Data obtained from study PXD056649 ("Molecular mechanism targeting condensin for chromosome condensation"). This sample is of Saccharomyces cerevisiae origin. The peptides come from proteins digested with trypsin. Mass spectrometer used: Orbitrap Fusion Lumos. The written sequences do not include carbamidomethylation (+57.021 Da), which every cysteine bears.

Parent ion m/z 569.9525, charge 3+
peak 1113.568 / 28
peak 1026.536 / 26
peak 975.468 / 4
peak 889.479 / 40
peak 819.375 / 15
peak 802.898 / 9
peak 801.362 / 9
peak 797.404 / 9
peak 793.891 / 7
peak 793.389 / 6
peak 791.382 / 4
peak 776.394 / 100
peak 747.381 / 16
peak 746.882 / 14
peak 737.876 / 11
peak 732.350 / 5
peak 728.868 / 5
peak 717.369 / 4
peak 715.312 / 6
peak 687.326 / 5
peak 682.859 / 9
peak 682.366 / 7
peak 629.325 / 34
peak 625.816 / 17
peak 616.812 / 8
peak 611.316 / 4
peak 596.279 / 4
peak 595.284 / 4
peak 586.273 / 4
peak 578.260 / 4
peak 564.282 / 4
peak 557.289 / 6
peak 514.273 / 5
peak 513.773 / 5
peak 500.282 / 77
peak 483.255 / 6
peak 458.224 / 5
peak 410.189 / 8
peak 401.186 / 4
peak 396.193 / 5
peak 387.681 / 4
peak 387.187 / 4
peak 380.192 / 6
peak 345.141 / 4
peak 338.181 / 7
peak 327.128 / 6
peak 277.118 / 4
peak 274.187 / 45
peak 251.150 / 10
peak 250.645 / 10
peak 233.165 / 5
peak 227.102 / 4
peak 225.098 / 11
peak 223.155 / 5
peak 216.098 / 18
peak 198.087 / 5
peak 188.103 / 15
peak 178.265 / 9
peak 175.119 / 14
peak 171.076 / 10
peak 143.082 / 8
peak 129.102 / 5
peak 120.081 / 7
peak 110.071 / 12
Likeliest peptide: NTELHSHIFEPEVR
Assignment confidence: almost certain
Chemical formula: C75H114N22O24; Theoretical neutral mass: 1706.8376 Da; Error: -1.1 ppm; Backbone bonds with an ion: 12 of 13; Taxon: Saccharomyces cerevisiae; Peptide ends: one end was not made by the enzyme
Marked peaks:
* 776.394 = y6
* 500.282 = y4
* 274.187 = y2
* 889.479 = y7
* 629.325 = y5
* 1113.568 = y9
* 1026.536 = y8
* 216.098 = b2
* 625.816 = y10(2+)
* 747.381 = y12(2+) M+1
* 188.103 = a2
* 819.375 = b7
* 746.882 = y12(2+)
* 175.119 = y1
* 110.071 = immonium H
* 225.098 = internal HS
* 737.876 = y12-H2O(2+)
* 251.150 = internal LH
* 250.645 = y4(2+)
* 801.362 = b7-H2O
* 797.404 = y13(2+)
* 410.189 = b7(2+)
* 616.812 = y10-H2O(2+)
* 120.081 = immonium F
* 682.366 = y11(2+)
* 338.181 = internal LHS
* 557.289 = y9(2+)
* 327.128 = b3-H2O
* 380.192 = internal ELH
* 483.255 = y4-NH3
* 514.273 = y8(2+) M+1
* 513.773 = y8(2+)
* 458.224 = b4
* 198.087 = b2-H2O
* 223.155 = internal LH-CO
* 564.282 = p-NH3(3+)
* 595.284 = b5
* 277.118 = internal FE
* 611.316 = y5-H2O
* 227.102 = internal EP
* 345.141 = b3
* 596.279 = b10-NH3(2+)
* 791.382 = a7
* 401.186 = b7-H2O(2+)
* 578.260 = b5-NH3